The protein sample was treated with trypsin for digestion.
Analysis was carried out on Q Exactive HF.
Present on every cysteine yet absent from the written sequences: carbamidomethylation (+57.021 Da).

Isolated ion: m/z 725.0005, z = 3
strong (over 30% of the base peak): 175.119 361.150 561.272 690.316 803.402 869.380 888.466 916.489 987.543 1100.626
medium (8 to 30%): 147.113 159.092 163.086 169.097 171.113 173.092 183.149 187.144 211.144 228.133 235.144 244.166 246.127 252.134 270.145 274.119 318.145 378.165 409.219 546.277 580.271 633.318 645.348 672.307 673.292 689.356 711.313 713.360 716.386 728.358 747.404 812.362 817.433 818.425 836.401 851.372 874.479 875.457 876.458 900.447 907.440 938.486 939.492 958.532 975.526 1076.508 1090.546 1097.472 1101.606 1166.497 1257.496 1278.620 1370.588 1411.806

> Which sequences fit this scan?
(+42.01)-ASEIHMTGPMCLIENTNGR, secure, 99%

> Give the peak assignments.
| m/z | ion |
|---|---|
| 173.092 | a2 |
| 175.119 | y1 |
| 561.272 | y5 |
| 580.271 | b5 |
| 672.307 | y6-H2O |
| 673.292 | y6-NH3 |
| 690.316 | y6 |
| 711.313 | b6 |
| 803.402 | y7 |
| 812.362 | b7 |
| 851.372 | b8-H2O |
| 869.380 | b8 |
| 916.489 | y8 |
| 1076.508 | y9 |
| 1097.472 | b10 |
| 1257.496 | b11 |
| 1370.588 | b12 |